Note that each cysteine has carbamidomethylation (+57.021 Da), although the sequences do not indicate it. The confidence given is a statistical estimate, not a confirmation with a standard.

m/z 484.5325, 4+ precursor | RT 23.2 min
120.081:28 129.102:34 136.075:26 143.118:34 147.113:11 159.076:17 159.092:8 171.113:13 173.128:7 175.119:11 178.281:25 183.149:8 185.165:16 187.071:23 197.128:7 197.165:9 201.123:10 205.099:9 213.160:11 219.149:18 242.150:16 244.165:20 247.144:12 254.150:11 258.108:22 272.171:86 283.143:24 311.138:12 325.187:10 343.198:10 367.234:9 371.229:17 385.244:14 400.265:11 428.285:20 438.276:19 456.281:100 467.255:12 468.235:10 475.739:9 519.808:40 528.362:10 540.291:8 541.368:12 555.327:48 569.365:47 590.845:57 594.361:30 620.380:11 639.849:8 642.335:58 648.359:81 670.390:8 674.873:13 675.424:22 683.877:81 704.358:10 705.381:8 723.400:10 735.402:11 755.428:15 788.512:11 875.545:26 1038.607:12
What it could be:
- KVDIIADAAYSIFKRPK (confidence 0.99)
PTMs: none
Theoretical neutral mass: 1934.0989 Da
Mass error: +1.0 ppm
Explained intensity: 61%
Cleavages seen: 14 of 16
Source protein: Hydroxysteroid dehydrogenase-like protein 2 (Hsdl2, Q2TPA8)
Species: Mus musculus
Neutral mass: 1934.101 Da
Ions assigned: y1 = 147.113, y2 = 244.165, y3 = 400.265, y4 = 528.362, y5 = 675.424, y6 = 788.512, y7 = 875.545, y7 2+ = 438.276, y8 = 1038.607, y8 2+ = 519.808, y9 2+ = 555.327, y10 2+ = 590.845, y11 2+ = 648.359, y12 2+ = 683.877, b3 = 343.198, b4 = 456.281, b5 = 569.365, b7 = 755.428, y1-H2O = 129.102, y11-NH3 2+ = 639.849, y12-H2O 2+ = 674.873, b3-H2O = 325.187, a4 = 428.285, a5 = 541.368, internal AD-CO = 159.076, internal SI-CO = 173.128, internal AD = 187.071, internal SI = 201.123, internal ADA = 258.108, F immonium = 120.081, Y immonium = 136.075

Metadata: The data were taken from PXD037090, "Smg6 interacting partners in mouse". Sample: Mus musculus. Sample conditions: material: chromatoid body from testis; genotype: Smg6 germ-cell conditional knockout (Ngn3-Cre); extract: DDX4 immunoprecipitation (chromatoid body isolation). Protein cleavage by trypsin. How were the spectra acquired? On LTQ Orbitrap Elite, using HCD.